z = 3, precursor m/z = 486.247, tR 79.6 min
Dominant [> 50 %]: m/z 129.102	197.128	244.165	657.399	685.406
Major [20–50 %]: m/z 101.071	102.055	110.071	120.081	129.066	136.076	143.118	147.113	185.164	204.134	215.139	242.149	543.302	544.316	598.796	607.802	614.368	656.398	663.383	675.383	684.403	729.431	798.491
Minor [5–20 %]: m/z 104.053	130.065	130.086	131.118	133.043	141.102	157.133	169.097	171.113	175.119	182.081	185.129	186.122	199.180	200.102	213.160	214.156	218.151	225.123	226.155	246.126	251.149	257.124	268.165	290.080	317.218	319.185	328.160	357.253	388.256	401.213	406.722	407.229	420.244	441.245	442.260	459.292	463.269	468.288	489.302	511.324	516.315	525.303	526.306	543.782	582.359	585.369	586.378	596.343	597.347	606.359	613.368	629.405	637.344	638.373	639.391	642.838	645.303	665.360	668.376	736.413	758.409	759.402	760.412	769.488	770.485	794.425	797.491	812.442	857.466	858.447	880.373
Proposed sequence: EIEC[+57.0215]LHWTALGK (prob. 99%)
Formula: C65H101N17O19S
Calculated monoisotopic mass: 1455.7180 Da
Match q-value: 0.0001
Peak annotations:
- y(1)-H2O, 129.102
- a(2), 215.139
- y(1), 147.113
- a(1), 102.055
- y(2), 204.134
- y(10)-H2O++, 598.796
- y(6), 675.383
- y(10)++, 607.802
- imm. H, 110.071
- b(2)-H2O, 225.123
- y(1)-NH3, 130.086
- y(7), 812.442
- y(7)++, 406.722
- y(4), 388.256
- y(3), 317.218
- y(5), 489.302
- imm. C(cam), 133.043
- y(7)-H2O, 794.425
- y(8)++, 463.269
- y(2)-H2O, 186.122
Likely interfering peptide: KAEITLLAQQLPK (3+), giving y(2) 244.165, y(5) 613.368, b(6) 656.398, y(6) 684.403, y(7) 797.491

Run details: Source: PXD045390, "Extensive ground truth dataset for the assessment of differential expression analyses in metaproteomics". The protein sample was treated with trypsin for digestion. MS/MS on Orbitrap Exploris 480, fragmentation by HCD.